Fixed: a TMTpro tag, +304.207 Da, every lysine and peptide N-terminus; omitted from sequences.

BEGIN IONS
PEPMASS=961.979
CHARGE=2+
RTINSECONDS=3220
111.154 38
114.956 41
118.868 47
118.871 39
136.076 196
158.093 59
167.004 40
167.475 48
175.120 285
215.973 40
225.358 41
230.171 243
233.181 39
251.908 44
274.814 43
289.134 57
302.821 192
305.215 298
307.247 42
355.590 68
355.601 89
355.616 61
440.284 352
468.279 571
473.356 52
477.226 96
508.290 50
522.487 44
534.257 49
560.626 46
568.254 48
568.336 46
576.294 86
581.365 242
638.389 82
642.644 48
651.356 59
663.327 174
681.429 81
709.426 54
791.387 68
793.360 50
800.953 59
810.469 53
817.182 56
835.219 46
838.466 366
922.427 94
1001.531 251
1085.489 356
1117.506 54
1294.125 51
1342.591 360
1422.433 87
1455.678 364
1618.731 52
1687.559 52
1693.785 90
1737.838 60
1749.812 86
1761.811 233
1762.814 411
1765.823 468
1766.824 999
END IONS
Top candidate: YLGAEYMQSVGNMR
Reliability: near certain
Mods: only the fixed ones
Monoisotopic mass: 1921.9351 Da
Bond coverage: 11 of 13
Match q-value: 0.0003
From protein: Serotransferrin (Tf, Q921I1)
Residues: 668-681
Precursor neutral mass: 1921.943 Da
Annotation: imm. Y 136.076, y1-NH3 158.093, y1 175.120, y2-NH3 289.134, whole tag 305.215, a1 440.284, b1 468.279, y4 477.226, y5 576.294, b2 581.365, b3 638.389, y6 663.327, a4 681.429, b4 709.426, y7 791.387, a5 810.469, b5 838.466, y8 922.427, b6 1001.531, y9 1085.489, y12 1342.591, y13 1455.678

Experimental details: The sample under study is from Mus musculus. Recorded for this sample: run type: fraction series; material: white adipose tissue; fraction: basic pH reverse phase fraction 40. Enzyme: trypsin. Mass spectrometer: Q Exactive HF. Fragmentation method: HCD.